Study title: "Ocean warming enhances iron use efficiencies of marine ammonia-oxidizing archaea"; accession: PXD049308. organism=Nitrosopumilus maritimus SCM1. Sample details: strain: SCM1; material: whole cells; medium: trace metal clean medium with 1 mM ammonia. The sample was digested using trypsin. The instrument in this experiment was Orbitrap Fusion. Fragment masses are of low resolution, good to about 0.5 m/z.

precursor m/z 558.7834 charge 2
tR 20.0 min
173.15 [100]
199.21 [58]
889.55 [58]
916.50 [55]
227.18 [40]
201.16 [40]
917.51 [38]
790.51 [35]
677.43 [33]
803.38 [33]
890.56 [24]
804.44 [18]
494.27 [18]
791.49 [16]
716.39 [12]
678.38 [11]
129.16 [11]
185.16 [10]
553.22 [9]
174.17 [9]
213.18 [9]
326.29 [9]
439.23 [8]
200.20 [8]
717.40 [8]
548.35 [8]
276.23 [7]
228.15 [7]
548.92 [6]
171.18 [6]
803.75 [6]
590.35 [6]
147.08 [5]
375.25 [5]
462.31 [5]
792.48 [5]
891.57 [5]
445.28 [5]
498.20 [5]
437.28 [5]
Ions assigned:
m/z 173.15: a2
m/z 916.50: y7
m/z 201.16: b2
m/z 917.51: y7 iso1
m/z 803.38: y6
m/z 716.39: y5
m/z 678.38: b6
m/z 129.16: y1-H2O
m/z 553.22: y4
m/z 439.23: y3
m/z 276.23: y2
m/z 147.08: y1
Best candidate: SILSYNYEK
Match probability: 99%
Monoisotopic mass: 1115.5499 Da
Error: +2.1 ppm
Intensity explained: 44%
Bonds covered: 7 of 8
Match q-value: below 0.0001
Protein match: Aminotransferase (Nmar_0546, A9A229)
Protein positions: 292-300
Protein's organism: Nitrosopumilus maritimus
Neutral mass: 1115.552 Da
Residues the ladder does not order: S1-I2